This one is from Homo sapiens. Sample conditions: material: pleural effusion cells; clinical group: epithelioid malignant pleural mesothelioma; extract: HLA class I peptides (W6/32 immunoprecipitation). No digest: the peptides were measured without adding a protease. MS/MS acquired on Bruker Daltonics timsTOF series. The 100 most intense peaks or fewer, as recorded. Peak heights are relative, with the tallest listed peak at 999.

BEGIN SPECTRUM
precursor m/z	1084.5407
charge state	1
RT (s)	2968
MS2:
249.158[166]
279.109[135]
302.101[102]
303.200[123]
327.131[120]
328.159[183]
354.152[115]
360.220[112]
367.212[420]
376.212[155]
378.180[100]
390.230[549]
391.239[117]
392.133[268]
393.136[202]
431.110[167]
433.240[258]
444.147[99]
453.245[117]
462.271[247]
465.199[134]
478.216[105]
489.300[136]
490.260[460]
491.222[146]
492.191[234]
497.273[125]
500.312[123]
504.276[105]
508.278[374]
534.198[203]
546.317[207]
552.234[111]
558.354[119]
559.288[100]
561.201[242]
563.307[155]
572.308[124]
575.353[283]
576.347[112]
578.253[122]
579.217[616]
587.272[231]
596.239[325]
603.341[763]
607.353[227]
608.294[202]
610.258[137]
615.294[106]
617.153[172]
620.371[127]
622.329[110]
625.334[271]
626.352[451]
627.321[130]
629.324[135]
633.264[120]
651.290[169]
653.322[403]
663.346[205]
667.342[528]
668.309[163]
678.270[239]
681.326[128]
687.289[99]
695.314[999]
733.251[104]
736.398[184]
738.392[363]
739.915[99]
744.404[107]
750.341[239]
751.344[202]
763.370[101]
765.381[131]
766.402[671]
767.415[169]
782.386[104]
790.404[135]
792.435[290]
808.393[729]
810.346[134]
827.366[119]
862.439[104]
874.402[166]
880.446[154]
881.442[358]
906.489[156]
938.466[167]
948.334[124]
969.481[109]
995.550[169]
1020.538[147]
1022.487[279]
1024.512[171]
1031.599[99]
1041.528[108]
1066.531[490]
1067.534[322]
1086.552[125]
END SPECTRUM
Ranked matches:
1. IYIVGGYNW (0.99)
Molecular formula: C54H73N11O13 | Precursor mass error: -5.1 ppm | Backbone bonds with an ion: 7 of 8 | Protein match: Kelch-like protein 26 (KLHL26, Q53HC5) | Location: 561-569 | Protein's organism: Homo sapiens | Measured neutral mass: 1083.533 Da | Order not fixed by the main ion series: I1-Y2
Peak identities: 695.314 [y6]; 603.341 [b6]; 808.393 [y7]; 766.402 [b7]; 579.217 [y5-NH3]; 390.230 [b3]; 1066.531 [precursor-H2O]; 596.239 [y5]; 1067.534 [precursor-H2O iso1]; 575.353 [a6]; 433.240 [int. YIVG]; 678.270 [y6-NH3]; 546.317 [b5]; 767.415 [b7 iso1]; 249.158 [a2]; 376.212 [int. YIV]; 880.446 [b8]; 489.300 [b4]; 391.239 [b3 iso1]; 576.347 [a6 iso1]; 862.439 [b8-H2O]